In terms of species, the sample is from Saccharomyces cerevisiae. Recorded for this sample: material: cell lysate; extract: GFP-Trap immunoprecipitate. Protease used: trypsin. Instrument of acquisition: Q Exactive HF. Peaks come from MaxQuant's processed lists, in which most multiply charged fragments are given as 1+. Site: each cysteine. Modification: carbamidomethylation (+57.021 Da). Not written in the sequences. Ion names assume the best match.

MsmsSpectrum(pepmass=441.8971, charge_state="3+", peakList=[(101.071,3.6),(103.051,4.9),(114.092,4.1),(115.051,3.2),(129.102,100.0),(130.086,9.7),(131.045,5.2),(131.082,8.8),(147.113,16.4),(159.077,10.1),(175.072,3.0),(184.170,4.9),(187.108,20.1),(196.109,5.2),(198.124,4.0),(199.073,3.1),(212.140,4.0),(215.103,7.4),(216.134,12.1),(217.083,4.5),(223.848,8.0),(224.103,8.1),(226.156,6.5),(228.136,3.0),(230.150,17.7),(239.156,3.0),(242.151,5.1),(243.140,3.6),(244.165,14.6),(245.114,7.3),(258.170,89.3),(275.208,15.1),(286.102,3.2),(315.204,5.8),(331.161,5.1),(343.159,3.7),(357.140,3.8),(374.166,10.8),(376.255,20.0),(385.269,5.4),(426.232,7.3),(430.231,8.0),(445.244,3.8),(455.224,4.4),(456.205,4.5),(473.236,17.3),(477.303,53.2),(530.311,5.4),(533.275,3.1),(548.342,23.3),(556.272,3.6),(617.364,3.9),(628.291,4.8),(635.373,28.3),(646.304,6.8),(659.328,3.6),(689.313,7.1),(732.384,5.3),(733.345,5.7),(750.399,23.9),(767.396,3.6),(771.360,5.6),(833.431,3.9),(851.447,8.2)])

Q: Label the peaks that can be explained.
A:
mz,ion
147.113,y1 +K
275.208,y2 +K
376.255,y3 +T
477.303,y4 +T
239.156,y4^2+
548.342,y5 +A
635.373,y6 +S
750.399,y7 +D
851.447,y8 +T
426.232,y8^2+
533.275,y10^2+ +DV
131.045,b1 +(carb)-S
374.166,b3 +KD
473.236,b4 +V
689.313,b6 +TD
129.102,y1-H2O
130.086,y1-NH3
230.150,y4-H2O^2+
617.364,y6-H2O
732.384,y7-H2O
833.431,y8-H2O
357.140,b3-NH3
455.224,b4-H2O
456.205,b4-NH3
556.272,b5-H2O
103.051,a1
445.244,a4
131.082,SA-CO internal
159.077,SA internal
187.108,DV-CO internal
199.073,TD-H2O internal
215.103,DV internal
217.083,TD internal

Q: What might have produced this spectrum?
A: (carb)-SKDVTDSATTKK
Reliability: 90%
Other possibilities: nothing close

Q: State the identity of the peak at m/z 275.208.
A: The peak at m/z 275.208 is y2: the last 2 residues (KK), charge 1+.

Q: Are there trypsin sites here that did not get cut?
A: Cleavage was missed after K2 and K11, for a total of 2.